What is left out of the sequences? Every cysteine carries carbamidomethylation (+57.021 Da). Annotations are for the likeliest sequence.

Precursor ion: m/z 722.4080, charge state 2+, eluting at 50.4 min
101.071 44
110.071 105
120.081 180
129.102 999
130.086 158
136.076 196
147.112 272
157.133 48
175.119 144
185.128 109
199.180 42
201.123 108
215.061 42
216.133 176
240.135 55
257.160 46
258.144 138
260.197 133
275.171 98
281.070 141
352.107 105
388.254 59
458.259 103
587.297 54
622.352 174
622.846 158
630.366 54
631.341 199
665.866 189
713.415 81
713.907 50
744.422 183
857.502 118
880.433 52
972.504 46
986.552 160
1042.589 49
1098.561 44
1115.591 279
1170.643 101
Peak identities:
ion	m/z
y1	147.112
y2	275.171
y3	388.254
y5	631.341
y6	744.422
y7	857.502
y8	986.552
y9	1115.591
y10(2+)	622.352
y11(2+)	665.866
b2	201.123
b4	458.259
b5	587.297
y1-H2O	129.102
y1-NH3	130.086
y2-H2O	257.160
y2-NH3	258.144
y9-NH3	1098.561
internal-SK	216.133
immonium Q	101.071
Assignment: LSKEELINELQK
Reliability: 99%
Competing matches: n/a
Modified residues: none | Elemental formula: C63H110N16O22 | Calculated monoisotopic mass: 1442.7981 Da | Error: +2.3 ppm | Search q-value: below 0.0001 | Measured neutral mass: 1442.801 Da | Order taken from the database: N8-E9

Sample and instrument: Sample from Nasonia vitripennis. The protease used was trypsin. Measured on Q Exactive HF.